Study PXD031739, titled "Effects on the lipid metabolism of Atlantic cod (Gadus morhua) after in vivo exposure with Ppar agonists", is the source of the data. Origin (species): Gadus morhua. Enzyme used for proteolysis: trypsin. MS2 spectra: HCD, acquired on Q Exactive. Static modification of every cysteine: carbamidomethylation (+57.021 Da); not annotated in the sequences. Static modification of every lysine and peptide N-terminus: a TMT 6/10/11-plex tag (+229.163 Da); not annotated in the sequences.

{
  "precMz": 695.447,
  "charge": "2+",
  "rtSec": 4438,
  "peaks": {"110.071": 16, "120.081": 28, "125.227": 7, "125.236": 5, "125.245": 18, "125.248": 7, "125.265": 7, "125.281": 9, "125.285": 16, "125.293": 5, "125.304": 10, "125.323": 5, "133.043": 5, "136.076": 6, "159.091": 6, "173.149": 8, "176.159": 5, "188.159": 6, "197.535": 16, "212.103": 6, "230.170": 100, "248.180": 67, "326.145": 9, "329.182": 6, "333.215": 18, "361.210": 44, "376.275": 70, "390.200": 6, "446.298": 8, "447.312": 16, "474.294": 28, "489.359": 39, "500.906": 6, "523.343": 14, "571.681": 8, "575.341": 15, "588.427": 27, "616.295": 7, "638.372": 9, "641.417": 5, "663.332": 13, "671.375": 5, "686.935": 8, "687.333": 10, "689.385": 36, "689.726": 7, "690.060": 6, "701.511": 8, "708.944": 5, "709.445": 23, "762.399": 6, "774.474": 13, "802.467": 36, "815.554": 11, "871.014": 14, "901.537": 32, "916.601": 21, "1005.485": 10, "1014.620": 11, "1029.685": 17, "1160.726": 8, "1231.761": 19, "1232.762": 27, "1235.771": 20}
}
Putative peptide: MLTNLVLK - 99%
Formula: C58[13C]8H118N12[15N]2O15S | Calculated monoisotopic mass: 1388.8831 Da | Explained intensity: 52% | Protein match: Alpha-2-macroglobulin-like (LOC115560909, A0A8C5BZ34) | Residues: 683-690 | Measured neutral mass: 1388.879 Da | Residues the ladder does not order: none
Labelled peaks:
ion	m/z
cleaved tag	230.17
internal-LTN	329.18
a_1	333.22
b_1	361.21
y_1	376.28
a_2	446.30
b_2	474.29
y_2	489.36
b_3	575.34
y_3	588.43
b_4-H2O	671.38
prec-NH3 2+	686.94
b_4	689.39
y_4	701.51
a_5	774.47
b_5	802.47
y_5	815.55
b_6	901.54
y_6	916.60
b_7	1014.62
y_7	1029.69